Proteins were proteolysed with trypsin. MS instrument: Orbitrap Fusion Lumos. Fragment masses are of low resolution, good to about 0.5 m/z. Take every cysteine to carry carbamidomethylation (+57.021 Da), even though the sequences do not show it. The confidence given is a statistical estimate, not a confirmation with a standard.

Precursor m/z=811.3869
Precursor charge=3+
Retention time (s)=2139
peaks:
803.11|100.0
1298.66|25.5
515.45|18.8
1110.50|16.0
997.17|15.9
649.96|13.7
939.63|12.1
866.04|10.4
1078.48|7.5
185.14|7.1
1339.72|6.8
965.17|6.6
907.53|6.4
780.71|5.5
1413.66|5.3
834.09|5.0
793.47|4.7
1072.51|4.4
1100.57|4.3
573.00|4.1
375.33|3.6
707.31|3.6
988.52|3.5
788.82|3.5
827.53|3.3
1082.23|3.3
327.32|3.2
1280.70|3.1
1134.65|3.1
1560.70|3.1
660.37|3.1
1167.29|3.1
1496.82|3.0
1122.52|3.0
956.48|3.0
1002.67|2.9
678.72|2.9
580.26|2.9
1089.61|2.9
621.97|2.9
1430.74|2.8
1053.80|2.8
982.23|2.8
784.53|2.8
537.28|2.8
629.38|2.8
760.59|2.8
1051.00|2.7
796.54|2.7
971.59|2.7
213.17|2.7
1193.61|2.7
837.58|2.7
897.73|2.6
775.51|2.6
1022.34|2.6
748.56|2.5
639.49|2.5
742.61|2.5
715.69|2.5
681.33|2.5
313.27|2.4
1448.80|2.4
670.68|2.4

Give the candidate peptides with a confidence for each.
#1 VLGGIDFGLM[+15.9949]DPETYRDMSATK (secure, 99%)

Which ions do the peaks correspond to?
y11 (1298.66), y20^2 (1110.50), y17^2 (997.17), y11^2 (649.96), y16^2 or b17-H2O^2 (939.63), y15^2 (866.04), a2 (185.14), y12 (1413.66), y9 (1072.51), y12^2 (707.31), y19^2 (1082.23), b4 (327.32), y13 (1560.70), y21^2 (1167.29), y18^2 (1053.80), y8 (971.59), b2 (213.17), y14^2 (837.58)